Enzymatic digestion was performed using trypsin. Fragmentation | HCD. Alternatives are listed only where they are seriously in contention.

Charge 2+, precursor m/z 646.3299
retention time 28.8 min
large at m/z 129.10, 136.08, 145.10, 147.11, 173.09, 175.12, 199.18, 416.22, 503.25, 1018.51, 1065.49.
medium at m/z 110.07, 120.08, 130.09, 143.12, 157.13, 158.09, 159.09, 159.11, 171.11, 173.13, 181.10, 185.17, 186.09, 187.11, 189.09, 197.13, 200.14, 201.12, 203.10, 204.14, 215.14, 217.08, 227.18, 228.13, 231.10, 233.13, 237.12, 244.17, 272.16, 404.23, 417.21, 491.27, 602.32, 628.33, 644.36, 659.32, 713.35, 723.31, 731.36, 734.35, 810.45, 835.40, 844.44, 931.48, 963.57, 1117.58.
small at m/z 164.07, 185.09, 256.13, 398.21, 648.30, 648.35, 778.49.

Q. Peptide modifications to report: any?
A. None.

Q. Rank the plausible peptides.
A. IITETNESWAK
Match probability: 99%
Alternative assignments: none

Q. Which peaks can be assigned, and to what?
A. 129.10 (y1-H2O), 130.09 (y1-NH3), 147.11 (y1), 159.09 (imm. W), 199.18 (a2), 200.14 (y2-H2O), 201.12 (y2-NH3), 227.18 (b2), 404.23 (y3), 491.27 (y4), 734.35 (y6), 835.40 (y7), 1065.49 (y9)

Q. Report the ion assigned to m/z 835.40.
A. Ion y7 is the peak at m/z 835.40: the last 7 residues (TNESWAK), charge 1+.